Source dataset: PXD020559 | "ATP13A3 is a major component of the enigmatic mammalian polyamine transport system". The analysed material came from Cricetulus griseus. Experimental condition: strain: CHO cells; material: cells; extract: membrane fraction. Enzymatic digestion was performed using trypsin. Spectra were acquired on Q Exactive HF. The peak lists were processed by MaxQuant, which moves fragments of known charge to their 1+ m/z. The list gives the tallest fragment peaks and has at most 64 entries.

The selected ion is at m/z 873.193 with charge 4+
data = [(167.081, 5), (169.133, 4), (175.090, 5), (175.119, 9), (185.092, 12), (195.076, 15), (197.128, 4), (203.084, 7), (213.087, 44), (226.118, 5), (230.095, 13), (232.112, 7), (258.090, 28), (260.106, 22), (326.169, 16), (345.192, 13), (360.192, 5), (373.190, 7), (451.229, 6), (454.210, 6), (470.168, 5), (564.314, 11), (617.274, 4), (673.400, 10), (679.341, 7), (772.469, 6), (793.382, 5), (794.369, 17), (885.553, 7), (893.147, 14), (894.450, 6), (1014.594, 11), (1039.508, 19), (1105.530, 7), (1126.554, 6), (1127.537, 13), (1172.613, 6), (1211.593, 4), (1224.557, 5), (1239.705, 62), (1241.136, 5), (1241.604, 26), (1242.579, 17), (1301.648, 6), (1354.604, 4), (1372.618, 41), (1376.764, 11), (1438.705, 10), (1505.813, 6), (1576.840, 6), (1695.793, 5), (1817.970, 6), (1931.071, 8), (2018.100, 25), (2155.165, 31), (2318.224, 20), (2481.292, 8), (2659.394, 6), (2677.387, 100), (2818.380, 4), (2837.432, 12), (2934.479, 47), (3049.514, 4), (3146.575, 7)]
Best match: ETLPDPC(+57.02)PVYYHSLQLAEHPQELVSQIGLR
Assignment confidence: 0.99
Modifications: carbamidomethylation on C7 | Backbone bonds with an ion: 20 of 29 | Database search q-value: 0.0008 | Observed mass: 3488.743 Da | Order taken from the database: E1-L3, P8-V9, Q15-L16, P20-Q21, S25-L29
Labelled peaks: {"internal PV-28": 169.133, "y_1": 175.119, "internal PV": 197.128, "b_2-18": 213.087, "internal PQ": 226.118, "internal PC(+57.02)-28": 230.095, "internal PC(+57.02)": 258.090, "b_3-18": 326.169, "internal PVY": 360.192, "internal LAEH": 451.229, "internal PC(+57.02)PV": 454.210, "internal PDPC(+57.02)": 470.168, "internal PC(+57.02)PVY": 617.274, "y_6": 673.400, "y_7": 772.469, "y_8": 885.553, "y_23(3+)": 893.147, "y_9": 1014.594, "y_11": 1239.705, "y_21(2+)": 1241.136, "y_12": 1376.764, "y_13": 1505.813, "y_14": 1576.840, "y_16": 1817.970, "y_17": 1931.071, "y_18": 2018.100, "y_19": 2155.165, "y_20": 2318.224, "y_21": 2481.292, "y_23-18": 2659.394, "y_23": 2677.387, "y_24": 2837.432, "y_25": 2934.479, "y_26": 3049.514, "y_27": 3146.575}